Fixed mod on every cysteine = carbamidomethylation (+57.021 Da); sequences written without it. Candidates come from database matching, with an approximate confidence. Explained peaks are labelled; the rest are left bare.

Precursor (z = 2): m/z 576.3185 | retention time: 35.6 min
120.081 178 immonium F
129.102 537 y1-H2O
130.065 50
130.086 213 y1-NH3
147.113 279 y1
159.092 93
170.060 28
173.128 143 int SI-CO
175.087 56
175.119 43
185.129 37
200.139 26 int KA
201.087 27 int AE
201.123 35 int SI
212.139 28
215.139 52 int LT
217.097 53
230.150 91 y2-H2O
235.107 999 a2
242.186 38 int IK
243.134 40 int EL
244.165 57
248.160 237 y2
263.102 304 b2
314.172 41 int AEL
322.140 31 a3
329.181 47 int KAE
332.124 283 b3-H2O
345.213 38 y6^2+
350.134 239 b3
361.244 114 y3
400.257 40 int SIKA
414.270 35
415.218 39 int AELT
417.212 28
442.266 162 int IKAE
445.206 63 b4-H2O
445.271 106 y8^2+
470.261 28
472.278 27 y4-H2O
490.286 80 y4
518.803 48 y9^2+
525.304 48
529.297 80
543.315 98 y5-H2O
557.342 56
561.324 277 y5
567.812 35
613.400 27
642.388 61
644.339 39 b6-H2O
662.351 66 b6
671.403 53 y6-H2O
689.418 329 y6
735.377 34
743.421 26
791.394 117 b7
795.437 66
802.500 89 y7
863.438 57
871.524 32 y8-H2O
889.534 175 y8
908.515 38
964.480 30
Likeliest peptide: DFSIKAELTK 0.99
Mods: none | Molecular formula: C52H86N12O17 | Precursor mass error: -0.8 ppm | Matched intensity: 84% | Cleavages seen: 9 of 9 | Measured neutral mass: 1150.622 Da | Residues whose order the peaks leave open: none

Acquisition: Sample details: run type: standard. Fragmentation: HCD. Sample: chemically synthesised peptides.